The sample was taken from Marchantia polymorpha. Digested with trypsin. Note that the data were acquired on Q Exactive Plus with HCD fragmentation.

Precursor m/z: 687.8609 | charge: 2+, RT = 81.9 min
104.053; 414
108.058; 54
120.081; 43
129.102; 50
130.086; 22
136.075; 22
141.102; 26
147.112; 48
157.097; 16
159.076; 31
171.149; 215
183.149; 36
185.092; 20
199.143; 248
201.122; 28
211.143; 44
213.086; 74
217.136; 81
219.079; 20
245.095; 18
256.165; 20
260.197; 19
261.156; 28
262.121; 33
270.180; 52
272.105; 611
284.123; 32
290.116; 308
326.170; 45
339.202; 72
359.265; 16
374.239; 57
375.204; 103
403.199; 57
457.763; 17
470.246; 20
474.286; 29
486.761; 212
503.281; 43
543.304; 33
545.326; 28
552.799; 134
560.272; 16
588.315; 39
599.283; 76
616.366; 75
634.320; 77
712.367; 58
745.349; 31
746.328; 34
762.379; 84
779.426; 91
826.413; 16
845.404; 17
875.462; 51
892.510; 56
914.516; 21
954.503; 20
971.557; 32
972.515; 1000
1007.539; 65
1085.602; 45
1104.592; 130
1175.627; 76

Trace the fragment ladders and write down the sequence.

With a charge of 2+, the precursor at m/z 687.8609 amounts to 1373.707 Da as a neutral molecule.

y ladder, starting at 19.018 for water plus a proton, read from the C-terminus:
y1 147.112: +128.094 = K
y(n) 261.156: +114.044 = tentatively N, or G + G
y(n) 374.239: +113.083 = L/I
y(n) 503.281: +129.042 = E
y(n) 634.320: +131.039 = M
y(n) 762.379: +128.059 = Q
y(n) 875.462: +113.083 = L/I
y(n) 972.515: +97.053 = P
y(n) 1085.602: +113.087 = L/I
From the last y ion to the whole peptide (MH+): 289.11 = an open gap

b-ion ladder, read starting at the N-terminus, from a single proton (1.007):
b2 159.076: +158.069 = a gap that fits A + S, or G + T (order open)
b3 290.116: +131.040 = M
b4 403.199: +113.083 = L/I

Putting the steps together: <gap 158.069>MLPLQMEL<gap 114.044>K. This is not a full sequence. Read L as L or I.

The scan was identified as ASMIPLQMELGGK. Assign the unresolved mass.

- AS: calculated 158.069, observed 158.069
- GG: calculated 114.043, observed 114.044
Calculated mass 1373.705 Da; observed 1373.707 Da.

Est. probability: 99%
Annotated peaks:
mz,ion
972.515,y9+
272.105,b3-H2O+
104.053,imm(M)
290.116,b3+
486.761,y9++
375.204,a4+
762.379,y7+
634.320,y6+
599.283,internal PLQME
339.202,internal PLQ
712.367,internal PLQMEL
374.239,y4+
403.199,b4+
875.462,y8+
129.102,y1-H2O+
147.112,y1+
1085.602,y10+
211.143,internal IP
503.281,y5+
183.149,internal IP-CO
543.304,y10++
262.121,a3+
745.349,y7-NH3+
159.076,b2+
261.156,y3+
130.086,y1-NH3+
954.503,y9-H2O+
219.079,internal SM